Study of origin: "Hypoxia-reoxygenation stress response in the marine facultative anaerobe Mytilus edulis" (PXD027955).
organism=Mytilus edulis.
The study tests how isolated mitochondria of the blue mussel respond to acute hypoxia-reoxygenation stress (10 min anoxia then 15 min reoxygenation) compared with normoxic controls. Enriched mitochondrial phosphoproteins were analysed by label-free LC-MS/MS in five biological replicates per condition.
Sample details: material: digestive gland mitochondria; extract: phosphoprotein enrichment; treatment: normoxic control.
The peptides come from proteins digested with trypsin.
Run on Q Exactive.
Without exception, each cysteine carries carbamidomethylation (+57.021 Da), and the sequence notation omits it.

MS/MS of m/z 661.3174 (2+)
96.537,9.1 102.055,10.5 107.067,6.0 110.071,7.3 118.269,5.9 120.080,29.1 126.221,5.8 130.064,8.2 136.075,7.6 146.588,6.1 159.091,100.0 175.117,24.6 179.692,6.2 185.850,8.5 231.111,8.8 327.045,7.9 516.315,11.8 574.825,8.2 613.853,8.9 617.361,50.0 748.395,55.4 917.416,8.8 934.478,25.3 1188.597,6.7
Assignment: [Gln->pyro-Glu]-QFEWMTDIIR - 99%
Modifications: cyclisation to pyroglutamate on the N-terminus | Molecular formula: C61H88N14O17S | Matched intensity: 74% | Bonds covered: 5 of 9 | Source protein: DUOX (MEDL_49121, A0A8S3TS27) | Location: 929-938 | Measured neutral mass: 1320.620 Da
Peak annotations:
- imm(E), 102.055
- imm(F), 120.080
- imm(W), 159.091
- y1, 175.117
- a2, 231.111
- y4, 516.315
- y5, 617.361
- y6, 748.395
- y7, 934.478